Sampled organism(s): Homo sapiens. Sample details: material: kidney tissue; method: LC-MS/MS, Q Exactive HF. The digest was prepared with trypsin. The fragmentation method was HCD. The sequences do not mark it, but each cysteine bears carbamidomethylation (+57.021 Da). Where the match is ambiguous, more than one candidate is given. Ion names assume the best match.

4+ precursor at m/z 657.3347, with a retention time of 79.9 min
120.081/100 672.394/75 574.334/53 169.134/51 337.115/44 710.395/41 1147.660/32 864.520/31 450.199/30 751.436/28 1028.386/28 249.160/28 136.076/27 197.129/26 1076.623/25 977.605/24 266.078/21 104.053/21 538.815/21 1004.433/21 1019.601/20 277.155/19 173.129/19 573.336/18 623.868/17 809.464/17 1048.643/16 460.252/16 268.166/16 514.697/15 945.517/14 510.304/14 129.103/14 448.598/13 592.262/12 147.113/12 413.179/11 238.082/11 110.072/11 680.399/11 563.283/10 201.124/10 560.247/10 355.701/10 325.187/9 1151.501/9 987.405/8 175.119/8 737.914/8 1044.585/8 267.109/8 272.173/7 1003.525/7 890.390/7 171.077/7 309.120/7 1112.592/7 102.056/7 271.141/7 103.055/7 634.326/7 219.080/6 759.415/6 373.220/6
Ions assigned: 120.08 -> immonium F, 672.39 -> y13^2, 574.33 -> y11^2, 169.13 -> int(PV-CO), 710.40 -> y6, 1147.66 -> y11, 249.16 -> a2, 136.08 -> immonium Y, 197.13 -> int(PV), 1076.62 -> y10, 104.05 -> immonium M, 538.82 -> y10^2, 1004.43 -> b9, 1019.60 -> y9, 277.16 -> b2, 173.13 -> int(LS-CO), 573.34 -> y5, 623.87 -> y12^2, 809.46 -> y7, 460.25 -> y4, 268.17 -> int(PVA), 510.30 -> y9^2, 448.60 -> y13^3, 592.26 -> b5, 413.18 -> int(PSNN), 110.07 -> immonium H, 201.12 -> int(LS), 560.25 -> int(PSNNF), 355.70 -> y6^2, 325.19 -> int(PVAG), 1151.50 -> b10, 987.41 -> b9-NH3, 175.12 -> y1, 737.91 -> y14^2, 272.17 -> y2, 890.39 -> b8, 102.06 -> immonium E, 373.22 -> y3
Candidate sequences:
* IYAEDPSNNFMPVAGPLVHLSTPR selected as M+1 (confidence 0.90)
Molecular formula: C118H181N31O35S | Explained intensity: 68% | Protein match: Methylcrotonoyl-CoA carboxylase subunit alpha, mitochondrial (MCCC1, Q96RQ3) | Organism: Homo sapiens | Order not shown by the fragments: I1-Y2, A3-D5, P6-N8, P16-L17